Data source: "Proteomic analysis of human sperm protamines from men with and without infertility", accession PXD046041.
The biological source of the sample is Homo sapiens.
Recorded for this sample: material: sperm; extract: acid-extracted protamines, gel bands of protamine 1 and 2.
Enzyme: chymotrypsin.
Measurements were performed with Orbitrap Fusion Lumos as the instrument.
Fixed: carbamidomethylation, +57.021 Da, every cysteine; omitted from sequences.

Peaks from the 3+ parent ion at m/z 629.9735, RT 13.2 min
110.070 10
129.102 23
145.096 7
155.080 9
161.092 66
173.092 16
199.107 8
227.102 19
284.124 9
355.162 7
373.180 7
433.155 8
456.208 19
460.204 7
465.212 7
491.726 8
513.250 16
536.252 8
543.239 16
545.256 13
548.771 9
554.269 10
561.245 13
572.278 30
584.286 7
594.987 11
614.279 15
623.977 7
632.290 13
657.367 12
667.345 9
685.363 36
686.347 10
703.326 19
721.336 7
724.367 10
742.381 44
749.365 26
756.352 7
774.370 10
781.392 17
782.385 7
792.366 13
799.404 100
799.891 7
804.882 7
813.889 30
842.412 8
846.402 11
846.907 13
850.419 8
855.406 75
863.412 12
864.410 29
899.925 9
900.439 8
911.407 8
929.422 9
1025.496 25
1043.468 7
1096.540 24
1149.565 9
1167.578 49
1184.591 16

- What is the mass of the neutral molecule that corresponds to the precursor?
  Taking the proton mass 1.00728 off the m/z and then multiplying by 3 gives 1886.899 Da.

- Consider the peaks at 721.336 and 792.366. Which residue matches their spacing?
  The residue matching the gap of 71.030 is alanine (A), residue mass 71.037.

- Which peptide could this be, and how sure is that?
  ESRAQLGGPEAAKSDETAA
ID confidence: 0.99

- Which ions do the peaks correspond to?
  145.096 = int. TA-CO, 155.080 = int. GP, 161.092 = y2, 173.092 = int. TA, 199.107 = int. PE-CO, 227.102 = int. PE, 284.124 = int. GPE, 355.162 = int. GPEA, 373.180 = b3, 433.155 = int. SDET, 460.204 = int. KSDE, 513.250 = b10^2, 536.252 = y11-H2O^2, 545.256 = y11^2, 548.771 = b11^2, 554.269 = b5-H2O, 572.278 = b5, 584.286 = b12^2, 623.977 = p-H2O^3, 657.367 = a6, 667.345 = b6-H2O, 685.363 = b6, 703.326 = y7-H2O, 721.336 = y7, 724.367 = b7-H2O, 742.381 = b7, 749.365 = b15^2, 774.370 = y8-H2O, 781.392 = b8-H2O, 782.385 = b8-NH3, 792.366 = y8, 799.404 = b8, 804.882 = b16-H2O^2, 813.889 = b16^2, 855.406 = b17-H2O^2, 863.412 = y9, 864.410 = b17^2, 899.925 = b18^2, 1025.496 = b10, 1096.540 = b11, 1149.565 = b12-H2O, 1167.578 = b12

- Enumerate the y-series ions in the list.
  y2, y7, y8, y9 and y11.

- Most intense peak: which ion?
  m/z 799.404: b8, the first 8 residues (ESRAQLGG), charge 1+.

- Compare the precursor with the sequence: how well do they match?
  Calc. m/z 629.9729, error +0.9 ppm.